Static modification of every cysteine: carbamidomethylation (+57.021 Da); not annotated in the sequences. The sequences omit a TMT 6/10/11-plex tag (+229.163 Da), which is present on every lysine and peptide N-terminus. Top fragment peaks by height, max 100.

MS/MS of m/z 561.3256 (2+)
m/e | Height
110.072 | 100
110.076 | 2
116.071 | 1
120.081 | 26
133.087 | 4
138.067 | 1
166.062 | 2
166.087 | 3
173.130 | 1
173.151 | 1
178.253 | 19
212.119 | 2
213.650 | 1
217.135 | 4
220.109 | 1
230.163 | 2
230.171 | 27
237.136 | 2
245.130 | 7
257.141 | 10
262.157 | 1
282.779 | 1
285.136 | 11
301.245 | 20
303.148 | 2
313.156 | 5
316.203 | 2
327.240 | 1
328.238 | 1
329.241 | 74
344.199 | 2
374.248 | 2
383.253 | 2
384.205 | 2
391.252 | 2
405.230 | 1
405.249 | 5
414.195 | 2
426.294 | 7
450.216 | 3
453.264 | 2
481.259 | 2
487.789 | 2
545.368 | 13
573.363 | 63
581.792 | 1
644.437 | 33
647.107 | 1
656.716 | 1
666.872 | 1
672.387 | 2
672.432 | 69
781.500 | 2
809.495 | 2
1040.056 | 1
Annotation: y1 166.087, y2 313.156, y3 450.216, b1 329.241, b2 426.294, b3 573.363, b4 672.432, b5 809.495, b5++ 405.249, a1 301.245, a3 545.368, a4 644.437, a5 781.500, int PF-CO 217.135, int VH 237.136, int PF 245.130, int HF-CO 257.141, int HF 285.136, int PFV 344.199, int FVH 384.205, int PFVH 481.259, H immonium 110.072, F immonium 120.081, tag ion 230.171
Best match: VPFVHFF - fairly confident
Elemental formula: C56[13C]4H81N10[15N]O10 | Bonds covered: 6 of 6 | Neutral mass: 1120.637 Da | Peptide ends: one end was not made by the enzyme

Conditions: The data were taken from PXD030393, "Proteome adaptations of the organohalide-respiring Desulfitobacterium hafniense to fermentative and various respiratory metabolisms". Source organism: Desulfitobacterium hafniense DCB-2. Digestion was done with trypsin. Acquired on Orbitrap Fusion Lumos with HCD.